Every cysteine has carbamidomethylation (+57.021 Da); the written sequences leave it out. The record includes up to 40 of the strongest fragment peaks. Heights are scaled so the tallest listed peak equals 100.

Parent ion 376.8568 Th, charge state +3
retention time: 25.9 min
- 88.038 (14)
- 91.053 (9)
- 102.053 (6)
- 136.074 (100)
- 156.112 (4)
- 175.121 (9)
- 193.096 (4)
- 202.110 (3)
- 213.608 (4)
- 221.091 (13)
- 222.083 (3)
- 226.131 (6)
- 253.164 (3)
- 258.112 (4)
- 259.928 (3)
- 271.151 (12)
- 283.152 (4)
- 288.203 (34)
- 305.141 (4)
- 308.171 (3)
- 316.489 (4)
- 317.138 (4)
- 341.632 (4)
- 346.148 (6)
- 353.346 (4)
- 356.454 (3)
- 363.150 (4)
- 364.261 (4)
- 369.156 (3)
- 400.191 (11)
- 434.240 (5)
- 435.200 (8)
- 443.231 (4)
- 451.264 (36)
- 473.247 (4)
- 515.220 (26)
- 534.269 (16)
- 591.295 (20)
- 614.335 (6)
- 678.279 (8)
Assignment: RNEDYYLR
Assignment confidence: good, 90%
Error: +11.1 ppm; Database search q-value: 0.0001; Observed mass: 1127.549 Da; Order not fixed by the main ion series: R1-N2
Explained peaks: 88.038 = imm D, 136.074 = imm Y, 175.121 = y1, 258.112 = b4 2+, 271.151 = b2, 288.203 = y2, 400.191 = b3, 434.240 = y3-NH3, 451.264 = y3, 515.220 = b4, 614.335 = y4, 678.279 = b5

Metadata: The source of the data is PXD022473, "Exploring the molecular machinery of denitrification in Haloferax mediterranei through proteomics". Sample: Haloferax mediterranei ATCC 33500. Conditions of this sample: strain: R-4 (ATCC 33500); material: membrane fraction (detergent micelles); genotype: wild type; treatment: anaerobic with 50 mM nitrate (denitrifying); time: 6 days anaerobic incubation; medium: 20% salt water with 0.5% yeast extract; extract: Triton X-100 solubilised membrane proteins; method: reversed-phase peptide LC, positive ESI QTOF, Auto MS/MS. Digest: trypsin. For these spectra the fragmentation method was CID.